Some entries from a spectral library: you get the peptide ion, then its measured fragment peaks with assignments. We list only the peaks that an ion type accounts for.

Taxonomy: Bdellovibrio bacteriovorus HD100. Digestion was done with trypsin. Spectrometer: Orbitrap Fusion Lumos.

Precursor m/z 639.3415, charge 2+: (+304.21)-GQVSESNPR
1006.512 [646] = b7
988.502 [132] = b7-H2O
978.520 [135] = a7
916.451 [127] = y8
892.470 [185] = b6
805.440 [483] = b5
788.385 [228] = y7
689.319 [219] = y6
676.394 [289] = b4
630.828 [242] = prec-NH3^2
630.335 [228] = prec-H2O^2
589.363 [507] = b3
561.366 [119] = a3
490.294 [536] = b2
473.246 [999] = y4
369.187 [201] = y3-NH3
362.234 [167] = b1
272.171 [720] = y2
255.145 [799] = y2-NH3
175.119 [158] = y1
Estimated probability: 0.99